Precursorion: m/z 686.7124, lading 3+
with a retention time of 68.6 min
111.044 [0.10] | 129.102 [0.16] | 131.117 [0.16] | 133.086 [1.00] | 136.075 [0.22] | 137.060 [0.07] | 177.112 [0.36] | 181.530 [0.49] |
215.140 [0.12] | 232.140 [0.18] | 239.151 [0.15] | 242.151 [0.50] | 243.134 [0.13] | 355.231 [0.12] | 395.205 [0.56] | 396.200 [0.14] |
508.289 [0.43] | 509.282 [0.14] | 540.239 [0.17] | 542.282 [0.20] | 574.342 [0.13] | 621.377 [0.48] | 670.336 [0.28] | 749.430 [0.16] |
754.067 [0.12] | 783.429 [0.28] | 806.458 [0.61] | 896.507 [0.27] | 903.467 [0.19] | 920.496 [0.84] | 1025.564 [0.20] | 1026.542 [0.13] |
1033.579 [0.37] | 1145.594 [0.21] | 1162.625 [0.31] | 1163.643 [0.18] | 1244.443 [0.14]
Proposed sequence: LQIADELLEINGQILYGR (0.99)
PTMs: none
Elemental formula: C92H152N24O29
Precursor error: -0.2 ppm
Share of listed intensity explained: 63%
Bonds covered: 13 of 17
Protein match: Multiple PDZ domain protein (MPDZ, O75970)
Protein's organism: Homo sapiens
Neutral mass: 2057.115 Da
Identified fragments:
ion	m/z
imm Y	136.075
internal-EL-CO	215.140
y2	232.140
b2	242.151
internal-EL	243.134
b3	355.231
y3	395.205
y4	508.289
y5	621.377
b6	670.336
y6	749.430
b7	783.429
y7	806.458
b8	896.507
y8-NH3	903.467
y8	920.496
b9	1025.564
y9	1033.579
y10-NH3	1145.594
y10	1162.625

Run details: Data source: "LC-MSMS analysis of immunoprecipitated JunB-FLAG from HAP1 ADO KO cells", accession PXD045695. Origin (species): Homo sapiens. Sample details: strain: HAP1; material: cells; genotype: ADO knockout, transfected with JUNB-FLAG plasmid; health: chronic myelogenous leukemia derived cell line; treatment: non-targeting control siRNA; dose: 25 nM siRNA; medium: IMDM; extract: JUNB-FLAG immunoprecipitation (Flag-Trap), Arg-C digest. The measurements used Orbitrap Eclipse as the mass spectrometer and HCD for fragmentation.